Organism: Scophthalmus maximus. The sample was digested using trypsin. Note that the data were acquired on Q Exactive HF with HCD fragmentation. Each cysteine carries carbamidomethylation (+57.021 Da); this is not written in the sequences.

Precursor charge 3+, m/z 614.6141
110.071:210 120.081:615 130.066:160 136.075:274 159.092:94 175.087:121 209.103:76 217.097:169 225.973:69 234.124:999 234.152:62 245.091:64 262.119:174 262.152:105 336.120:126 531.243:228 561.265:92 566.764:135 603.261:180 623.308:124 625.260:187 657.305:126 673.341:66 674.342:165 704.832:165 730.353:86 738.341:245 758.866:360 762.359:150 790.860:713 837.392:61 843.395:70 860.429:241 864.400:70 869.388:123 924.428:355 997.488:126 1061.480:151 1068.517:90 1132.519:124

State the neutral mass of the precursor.
1840.820 Da, the result of (m/z minus 1.00728) times 3.

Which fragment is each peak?
* 262.15 = y2
* 625.26 = y5
* 738.34 = y6
* 924.43 = y7
* 1061.48 = y8
* 531.24 = y8^2
* 1132.52 = y9
* 566.76 = y9^2
* 623.31 = y10^2
* 704.83 = y11^2
* 762.36 = y12^2
* 864.40 = y14^2
* 262.12 = b2
* 790.86 = b13^2
* 561.27 = y5-64
* 860.43 = y7-64
* 997.49 = y8-64
* 1068.52 = y9-64
* 730.35 = y12-64^2
* 245.09 = b2-17
* 234.12 = a2
* 209.10 = AH internal
* 336.12 = GDY internal
* 110.07 = immonium H
* 120.08 = immonium F
* 136.08 = immonium Y
* 159.09 = immonium W

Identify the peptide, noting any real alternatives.
NFGDYLAHWLSM(ox)ESR
Confidence in the match: confident

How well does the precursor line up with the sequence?
The computed m/z is 614.6140; the error is therefore +0.1 ppm.

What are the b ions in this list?
b2 and b13.

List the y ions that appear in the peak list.
y2, y5, y6, y7, y8, y9, y10, y11, y12 and y14.

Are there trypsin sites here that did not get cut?
No missed sites.